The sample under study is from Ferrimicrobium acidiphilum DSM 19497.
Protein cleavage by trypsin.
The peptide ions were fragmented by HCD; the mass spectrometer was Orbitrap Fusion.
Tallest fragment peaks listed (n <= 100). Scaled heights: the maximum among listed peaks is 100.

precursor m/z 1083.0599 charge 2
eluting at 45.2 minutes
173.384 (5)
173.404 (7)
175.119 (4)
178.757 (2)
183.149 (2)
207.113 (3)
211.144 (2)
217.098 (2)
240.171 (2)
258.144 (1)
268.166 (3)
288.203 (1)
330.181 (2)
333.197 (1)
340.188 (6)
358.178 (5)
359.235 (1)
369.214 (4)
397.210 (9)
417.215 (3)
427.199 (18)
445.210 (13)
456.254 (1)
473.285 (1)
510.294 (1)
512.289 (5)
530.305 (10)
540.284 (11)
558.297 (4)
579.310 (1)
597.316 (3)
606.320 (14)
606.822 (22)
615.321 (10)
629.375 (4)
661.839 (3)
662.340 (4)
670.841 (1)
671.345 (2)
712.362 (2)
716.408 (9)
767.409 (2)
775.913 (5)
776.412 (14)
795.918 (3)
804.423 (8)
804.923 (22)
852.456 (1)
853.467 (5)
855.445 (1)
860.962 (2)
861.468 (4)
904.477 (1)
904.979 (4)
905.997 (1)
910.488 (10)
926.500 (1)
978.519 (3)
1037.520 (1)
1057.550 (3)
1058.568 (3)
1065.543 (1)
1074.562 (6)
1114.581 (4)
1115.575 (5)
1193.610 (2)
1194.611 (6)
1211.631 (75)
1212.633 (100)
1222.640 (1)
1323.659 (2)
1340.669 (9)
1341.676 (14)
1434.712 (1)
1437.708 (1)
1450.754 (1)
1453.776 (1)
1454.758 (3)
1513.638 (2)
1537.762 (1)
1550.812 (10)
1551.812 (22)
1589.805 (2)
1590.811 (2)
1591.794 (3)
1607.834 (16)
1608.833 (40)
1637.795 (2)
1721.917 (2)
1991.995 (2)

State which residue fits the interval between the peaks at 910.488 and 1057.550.
The interval measures 147.062 and matches phenylalanine (F), residue mass 147.068.

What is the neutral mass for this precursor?
The m/z less the proton mass (1.00728), all multiplied by 2, is 2164.105 Da.

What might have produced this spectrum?
(-17.03)-QVFSIGPLEPGFGHSVGNALR
Estimated probability: 0.99

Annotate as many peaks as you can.
175.12 (y1); 183.15 (internal PL-CO); 211.14 (internal PL); 258.14 (internal SIG); 268.17 (internal IGP); 288.20 (y2); 330.18 (a3); 340.19 (internal PLE); 358.18 (b3); 397.21 (internal GPLE); 417.22 (a4); 427.20 (b4-H2O); 445.21 (b4); 456.25 (y4-NH3); 473.29 (y4); 530.31 (y5); 540.28 (b5-H2O); 558.30 (b5); 597.32 (y12-H2O 2+); 606.32 (y12 2+); 615.32 (b6); 629.38 (y6); 661.84 (y13-H2O 2+); 662.34 (y13-H2O 2+ isotope); 670.84 (y13 2+); 671.35 (y13 2+ isotope); 712.36 (b7); 716.41 (y7); 775.91 (y15 2+); 804.42 (y16 2+); 852.46 (y17-NH3 2+); 853.47 (y8); 860.96 (y17 2+); 861.47 (y17 2+ isotope); 904.48 (y18 2+); 910.49 (y9); 1057.55 (y10); 1074.56 (parent-NH3 2+); 1114.58 (y11); 1115.58 (y11 isotope); 1193.61 (y12-H2O); 1194.61 (y12-NH3); 1211.63 (y12); 1212.63 (y12 isotope); 1323.66 (y13-NH3); 1340.67 (y13); 1341.68 (y13 isotope); 1453.78 (y14); 1550.81 (y15); 1589.81 (y16-H2O); 1590.81 (y16-NH3); 1607.83 (y16)

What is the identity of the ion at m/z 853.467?
The peak at m/z 853.467 is the ion y8, which here means the last 8 residues (HSVGNALR), charge 1+.

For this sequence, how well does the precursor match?
The m/z calculates to 1083.0605, so the error is -0.6 ppm.

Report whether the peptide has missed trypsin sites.
No missed cleavages.